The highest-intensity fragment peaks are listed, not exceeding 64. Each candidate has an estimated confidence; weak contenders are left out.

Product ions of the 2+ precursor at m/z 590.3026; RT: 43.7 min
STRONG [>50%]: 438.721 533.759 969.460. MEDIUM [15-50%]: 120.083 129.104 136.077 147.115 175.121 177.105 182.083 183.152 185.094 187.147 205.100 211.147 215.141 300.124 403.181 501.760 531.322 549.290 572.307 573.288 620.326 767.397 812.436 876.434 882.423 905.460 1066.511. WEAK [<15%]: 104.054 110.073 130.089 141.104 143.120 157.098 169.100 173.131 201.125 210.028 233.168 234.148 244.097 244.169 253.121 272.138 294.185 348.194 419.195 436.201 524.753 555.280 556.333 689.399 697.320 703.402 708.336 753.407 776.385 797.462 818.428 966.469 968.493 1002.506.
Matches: {"LPSDFALM[+15.9949]NR": "99%"}
Formula: C51H82N14O16S; Precursor error: +12.9 ppm; Intensity explained: 44%; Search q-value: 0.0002
Peak labels: y1 (175.12), y3 (436.20), y4 (549.29), y5 (620.33), y6 (767.40), y7 (882.42), y8 (969.46), y9 (1066.51), y9(2+) (533.76), b2 (211.15), y2-NH3 (272.14), y6-CH4SO (703.40), y7-CH4SO (818.43), y8-CH4SO (905.46), y9-CH4SO (1002.51), y9-CH4SO(2+) (501.76), y9-H2O(2+) (524.75), a2 (183.15), PSD internal (300.12), immonium M (104.05), immonium F (120.08)

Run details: Conditions of this sample: material: bacterial cells; medium: meat simulation medium; time: exponential growth phase. The digestion used trypsin. Which instrument and fragmentation? Q Exactive HF-X and HCD.